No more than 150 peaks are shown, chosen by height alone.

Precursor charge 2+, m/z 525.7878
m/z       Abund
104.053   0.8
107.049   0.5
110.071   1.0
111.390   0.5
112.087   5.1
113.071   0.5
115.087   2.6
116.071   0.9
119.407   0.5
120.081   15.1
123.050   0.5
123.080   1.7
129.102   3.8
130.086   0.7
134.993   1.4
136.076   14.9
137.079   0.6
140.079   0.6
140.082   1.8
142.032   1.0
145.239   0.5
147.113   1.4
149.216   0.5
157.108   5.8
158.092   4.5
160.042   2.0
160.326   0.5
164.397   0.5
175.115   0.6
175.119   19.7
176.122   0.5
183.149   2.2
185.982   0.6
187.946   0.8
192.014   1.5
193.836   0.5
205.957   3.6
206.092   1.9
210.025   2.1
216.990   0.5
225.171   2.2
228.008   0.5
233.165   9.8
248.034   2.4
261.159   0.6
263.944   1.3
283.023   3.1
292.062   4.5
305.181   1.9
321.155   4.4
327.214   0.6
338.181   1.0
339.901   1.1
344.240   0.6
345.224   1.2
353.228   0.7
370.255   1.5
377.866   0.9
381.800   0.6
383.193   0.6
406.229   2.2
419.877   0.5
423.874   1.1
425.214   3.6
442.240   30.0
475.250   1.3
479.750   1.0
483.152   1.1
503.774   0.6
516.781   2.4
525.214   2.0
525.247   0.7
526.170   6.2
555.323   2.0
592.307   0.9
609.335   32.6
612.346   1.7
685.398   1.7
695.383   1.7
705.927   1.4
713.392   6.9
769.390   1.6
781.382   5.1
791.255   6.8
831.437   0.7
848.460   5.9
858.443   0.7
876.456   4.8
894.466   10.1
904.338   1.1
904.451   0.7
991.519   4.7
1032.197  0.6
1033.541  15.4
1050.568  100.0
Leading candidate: RLGDIGTYR
Certainty: very strong, 99%
Calculated mass: 1049.5618 Da; Explained intensity: 66%; Backbone bonds with an ion: 8 of 8; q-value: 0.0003; Protein match: Small ribosomal subunit protein uS13 (rpsM, P73299); Position in protein: 80-88; Protein's organism: Synechocystis sp.; Precursor neutral mass: 1049.561 Da
Peak labels: precursor at 1050.568; y5 at 609.335; b4 at 442.240; y1 at 175.119; imm. Y at 136.076; y8 at 894.466; b7 at 713.392; a8 at 848.460; y1-18 at 157.108; y7 at 781.382; imm. R-17 at 112.087; b8 at 876.456; y1-17 at 158.092; y2-17 at 321.155; b4-17 at 425.214; precursor-18(2+) at 516.781; b5 at 555.323; a7 at 685.398; b7-18 at 695.383; b6 at 612.346; y2 at 338.181; y5-17 at 592.307; b8-18 at 858.443; imm. Y iso1 at 137.079; b3 at 327.214; y1 iso1 at 176.122

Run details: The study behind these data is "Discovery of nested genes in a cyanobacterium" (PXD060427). Species: Synechocystis sp. PCC 6803. Conditions of this sample: strain: PCC 6803 wild type; material: cells; genotype: wild type carrying rhamnose-inducible FLAG-tagged protein plasmid; medium: CD medium, high-density cultivation; time: 24 h after rhamnose induction; extract: anti-FLAG co-immunoprecipitation eluate. The peptides come from proteins digested with trypsin. MS instrument: Q Exactive HF. Fragments with a clear isotope pattern were recalculated as singly charged ions.